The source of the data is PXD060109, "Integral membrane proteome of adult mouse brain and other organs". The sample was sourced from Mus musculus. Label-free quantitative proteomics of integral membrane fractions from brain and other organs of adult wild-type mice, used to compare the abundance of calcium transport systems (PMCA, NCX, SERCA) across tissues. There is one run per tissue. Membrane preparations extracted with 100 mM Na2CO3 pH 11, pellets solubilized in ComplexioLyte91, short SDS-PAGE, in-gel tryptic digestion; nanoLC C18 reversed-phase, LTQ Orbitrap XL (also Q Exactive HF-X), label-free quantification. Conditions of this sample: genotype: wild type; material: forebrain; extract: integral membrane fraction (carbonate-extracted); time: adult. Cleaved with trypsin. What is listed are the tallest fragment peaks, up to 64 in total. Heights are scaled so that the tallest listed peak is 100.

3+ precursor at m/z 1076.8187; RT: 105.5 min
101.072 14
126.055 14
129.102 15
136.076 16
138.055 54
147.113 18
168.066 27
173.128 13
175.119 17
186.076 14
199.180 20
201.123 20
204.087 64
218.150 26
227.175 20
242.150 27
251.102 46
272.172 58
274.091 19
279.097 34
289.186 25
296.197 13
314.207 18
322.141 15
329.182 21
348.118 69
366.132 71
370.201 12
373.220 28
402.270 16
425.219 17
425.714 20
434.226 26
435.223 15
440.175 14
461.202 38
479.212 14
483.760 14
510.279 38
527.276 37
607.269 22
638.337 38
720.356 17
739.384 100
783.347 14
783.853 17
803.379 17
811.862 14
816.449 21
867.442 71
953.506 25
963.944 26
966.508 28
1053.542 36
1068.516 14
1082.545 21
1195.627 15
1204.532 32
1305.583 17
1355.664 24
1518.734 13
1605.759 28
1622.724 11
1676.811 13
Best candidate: DYSLQIQNVDVTDDGPYTC[+47.9847]SVQTQHTPR, good, 90%
Modifications: trioxidation on C19; Theoretical neutral mass: 3227.4313 Da; Precursor error: +0.9 ppm; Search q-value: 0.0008; Protein's organism: Mus musculus; Measured neutral mass: 3227.434 Da; Order not fixed by the main ion series: D1-Y2, Q7-D14, P16-Y17
Marked peaks: Imm-Q 101.072, Imm-Y 136.076, SL-CO internal 173.128, y1+ 175.119, SL internal 201.123, LQ internal 242.150, a2+ 251.102, y2+ 272.172, b2+ 279.097, SLQ internal 329.182, b3-H2O+ 348.118, b3+ 366.132, y6++ 370.201, y3+ 373.220, y7-H2O++ 425.219, y7-NH3++ 425.714, y7++ 434.226, b4-H2O+ 461.202, b4+ 479.212, y8++ 483.760, y4+ 510.279, y9++ 527.276, b5+ 607.269, y5+ 638.337, b6+ 720.356, y6+ 739.384, y13++ 783.347, y13++ isotope 783.853, y14++ 811.862, y7+ 867.442, y8+ 966.508, y9+ 1053.542, y10+ 1204.532, y11+ 1305.583, y14+ 1622.724